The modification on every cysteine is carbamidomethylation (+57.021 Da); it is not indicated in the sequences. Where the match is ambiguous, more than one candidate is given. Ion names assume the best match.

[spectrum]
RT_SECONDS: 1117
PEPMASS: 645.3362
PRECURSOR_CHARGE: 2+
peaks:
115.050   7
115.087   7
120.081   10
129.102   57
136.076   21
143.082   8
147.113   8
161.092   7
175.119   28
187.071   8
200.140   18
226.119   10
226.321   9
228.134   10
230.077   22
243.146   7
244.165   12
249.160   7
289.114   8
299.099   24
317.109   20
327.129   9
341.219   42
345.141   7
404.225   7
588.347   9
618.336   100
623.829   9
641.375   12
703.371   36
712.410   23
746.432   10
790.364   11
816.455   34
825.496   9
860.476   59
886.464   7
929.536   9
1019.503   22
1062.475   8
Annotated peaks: 175.119 [y(1) +R]; 618.336 [y(5)]; 746.432 [y(6) +K]; 860.476 [y(7) +N]; 115.050 [b(1) +(+43.01)-A]; 230.077 [b(2) +D]; 317.109 [b(3) +S]; 299.099 [b(3)-18]; 289.114 [a(3)]; 120.081 [immonium F]
Proposed sequence: (+43.01)-ADSINKPFAQR
Match probability: 0.80
Runners-up: none of these (confidence 0.20)

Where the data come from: The sample is from Mus musculus. Sample conditions: strain: NIH3T3; material: cell lysate; extract: biotinylated 20(S)-hydroxycholesterol probe pulldown. Peptides were produced with trypsin as the protease. Ion dissociation was performed by HCD.